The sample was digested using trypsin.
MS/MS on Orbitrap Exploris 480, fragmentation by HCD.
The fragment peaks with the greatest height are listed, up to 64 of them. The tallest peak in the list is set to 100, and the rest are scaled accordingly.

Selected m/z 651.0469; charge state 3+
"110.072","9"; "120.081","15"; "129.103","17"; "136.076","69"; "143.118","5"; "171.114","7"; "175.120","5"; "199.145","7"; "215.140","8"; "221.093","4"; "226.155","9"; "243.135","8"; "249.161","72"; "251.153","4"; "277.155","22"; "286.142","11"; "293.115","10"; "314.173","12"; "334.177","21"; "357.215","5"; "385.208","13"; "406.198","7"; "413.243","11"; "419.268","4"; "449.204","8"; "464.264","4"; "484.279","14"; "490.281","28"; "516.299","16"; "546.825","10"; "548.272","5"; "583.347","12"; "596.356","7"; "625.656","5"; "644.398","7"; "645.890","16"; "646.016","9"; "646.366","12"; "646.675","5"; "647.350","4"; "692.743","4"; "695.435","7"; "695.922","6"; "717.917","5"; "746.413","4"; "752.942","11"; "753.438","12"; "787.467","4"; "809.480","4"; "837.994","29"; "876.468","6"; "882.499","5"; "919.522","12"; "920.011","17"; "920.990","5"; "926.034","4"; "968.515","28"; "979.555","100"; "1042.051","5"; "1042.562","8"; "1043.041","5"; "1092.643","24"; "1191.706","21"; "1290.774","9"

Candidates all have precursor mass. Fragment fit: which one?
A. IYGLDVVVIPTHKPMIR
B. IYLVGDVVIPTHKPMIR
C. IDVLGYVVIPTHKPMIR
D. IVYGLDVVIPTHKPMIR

A fits best. Matched b and y ions stand at 19 for A, 15 for B, 13 for C and 13 for D.

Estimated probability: 0.99
Annotated peaks: 110.072 (imm. H), 136.076 (imm. Y), 143.118 (int GL-CO), 171.114 (int GL), 175.120 (y1), 199.145 (int VV), 221.093 (int YG), 226.155 (int KP), 249.161 (a2), 277.155 (b2), 286.142 (int GLD), 314.173 (int DVV), 334.177 (b3), 385.208 (int GLDV), 413.243 (int DVVV), 449.204 (int YGLD), 464.264 (int PTHK), 490.281 (y8^2+), 516.299 (y4), 546.825 (y9^2+), 596.356 (y10^2+), 644.398 (y5), 645.890 (y11^2+), 695.435 (y12^2+), 752.942 (y13^2+), 753.438 (y13^2+ isotope), 809.480 (y14^2+), 837.994 (y15^2+), 882.499 (y7), 919.522 (y16^2+), 979.555 (y8), 1092.643 (y9), 1191.706 (y10), 1290.774 (y11)